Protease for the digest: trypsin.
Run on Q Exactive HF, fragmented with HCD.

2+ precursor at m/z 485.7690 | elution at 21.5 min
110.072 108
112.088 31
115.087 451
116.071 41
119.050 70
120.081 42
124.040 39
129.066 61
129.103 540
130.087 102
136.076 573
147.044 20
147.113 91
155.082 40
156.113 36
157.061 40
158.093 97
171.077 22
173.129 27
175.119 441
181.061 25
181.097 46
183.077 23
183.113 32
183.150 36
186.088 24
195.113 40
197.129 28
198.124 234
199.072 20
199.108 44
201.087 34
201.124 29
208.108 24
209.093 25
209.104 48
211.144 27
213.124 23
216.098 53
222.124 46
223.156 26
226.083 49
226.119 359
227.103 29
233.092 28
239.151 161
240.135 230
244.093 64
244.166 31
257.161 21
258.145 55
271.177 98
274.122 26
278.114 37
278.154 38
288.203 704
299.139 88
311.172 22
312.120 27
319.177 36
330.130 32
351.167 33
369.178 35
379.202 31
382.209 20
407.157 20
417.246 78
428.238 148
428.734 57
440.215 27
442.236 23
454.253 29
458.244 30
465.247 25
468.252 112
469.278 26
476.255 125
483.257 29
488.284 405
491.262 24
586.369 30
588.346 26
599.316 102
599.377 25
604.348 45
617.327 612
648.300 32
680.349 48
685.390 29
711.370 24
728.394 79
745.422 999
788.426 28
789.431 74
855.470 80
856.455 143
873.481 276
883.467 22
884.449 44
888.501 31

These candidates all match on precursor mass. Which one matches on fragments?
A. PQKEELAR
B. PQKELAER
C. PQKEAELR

C fits best.

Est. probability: 0.99
Peak annotations: [(112.088, "imm R-NH3"), (158.093, "y1-NH3"), (175.119, "y1"), (183.077, "int EA-H2O"), (198.124, "a2"), (201.087, "int EA"), (208.108, "b2-H2O"), (209.093, "b2-NH3"), (226.119, "b2"), (240.135, "int KE-H2O"), (257.161, "int QK"), (258.145, "int KE"), (271.177, "y2-NH3"), (288.203, "y2"), (312.120, "int EAE-H2O"), (330.130, "int EAE"), (417.246, "y3"), (428.238, "y7-H2O++"), (428.734, "y7-NH3++"), (465.247, "b4-H2O"), (483.257, "b4"), (488.284, "y4"), (599.316, "y5-H2O"), (617.327, "y5"), (728.394, "y6-NH3"), (745.422, "y6"), (855.470, "y7-H2O"), (856.455, "y7-NH3"), (873.481, "y7")]